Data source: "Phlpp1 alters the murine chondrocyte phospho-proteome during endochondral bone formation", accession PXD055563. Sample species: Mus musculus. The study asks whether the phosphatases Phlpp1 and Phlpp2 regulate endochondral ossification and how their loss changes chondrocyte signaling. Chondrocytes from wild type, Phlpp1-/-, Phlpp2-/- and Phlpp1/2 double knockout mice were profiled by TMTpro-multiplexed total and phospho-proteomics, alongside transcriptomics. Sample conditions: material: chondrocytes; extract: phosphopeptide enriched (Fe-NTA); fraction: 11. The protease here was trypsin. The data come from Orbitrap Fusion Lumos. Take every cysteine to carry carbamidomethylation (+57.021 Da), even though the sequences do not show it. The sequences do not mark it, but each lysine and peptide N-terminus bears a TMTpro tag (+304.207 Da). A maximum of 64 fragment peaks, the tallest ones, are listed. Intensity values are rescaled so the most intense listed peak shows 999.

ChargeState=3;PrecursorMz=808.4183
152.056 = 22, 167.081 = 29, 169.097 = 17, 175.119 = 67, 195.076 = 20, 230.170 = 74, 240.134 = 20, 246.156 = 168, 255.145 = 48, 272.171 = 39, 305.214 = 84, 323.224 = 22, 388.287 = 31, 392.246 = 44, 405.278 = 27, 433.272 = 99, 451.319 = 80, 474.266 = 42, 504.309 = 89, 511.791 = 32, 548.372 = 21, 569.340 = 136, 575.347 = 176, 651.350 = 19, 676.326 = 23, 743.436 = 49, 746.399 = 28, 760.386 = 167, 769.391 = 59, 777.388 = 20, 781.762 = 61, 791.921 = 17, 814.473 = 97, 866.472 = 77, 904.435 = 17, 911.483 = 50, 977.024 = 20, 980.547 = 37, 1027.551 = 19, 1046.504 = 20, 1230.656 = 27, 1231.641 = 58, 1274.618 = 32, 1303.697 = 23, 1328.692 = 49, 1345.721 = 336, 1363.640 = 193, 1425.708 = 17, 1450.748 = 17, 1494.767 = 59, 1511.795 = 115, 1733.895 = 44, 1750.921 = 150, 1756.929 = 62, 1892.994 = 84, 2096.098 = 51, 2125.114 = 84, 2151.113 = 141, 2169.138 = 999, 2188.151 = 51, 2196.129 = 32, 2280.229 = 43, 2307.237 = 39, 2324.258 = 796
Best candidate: QAAPAAPS(ph)PPERPAEPVTPR (99%)
PTMs: phosphorylation on S8
Monoisotopic mass: 2422.2331 Da
Precursor error: +0.0 ppm
Explained intensity: 37%
Bond coverage: 11 of 19
Protein match: Centromere protein U (Cenpu, Q8C4M7)
Protein positions: 157-176
Species: Mus musculus
Neutral mass: 2422.233 Da
Order not shown by the fragments: P4-A5, P7-S8, P9-E11, P13-E15, P16-T18
Peak labels:
  1345.72 y12
  575.35 b3
  1750.92 y17-H3PO4
  569.34 y5
  1511.80 y14-H3PO4
  433.27 b1
  814.47 b6
  504.31 b2
  305.21 tag ion
  1892.99 y19-H3PO4
  866.47 y8
  175.12 y1
  1756.93 b15-H3PO4
  1231.64 y11-NH3
  911.48 y18-H3PO4^2
  1328.69 y12-NH3
  743.44 b5
  255.15 y2-NH3
  272.17 y2
  980.55 b8-H3PO4
  511.79 y9^2
  1230.66 y11-H2O
  405.28 a1
  1303.70 b11-H3PO4
  240.13 internal AAP
  977.02 b17-H3PO4^2
  1027.55 b18-H3PO4^2
  791.92 y15-H3PO4^2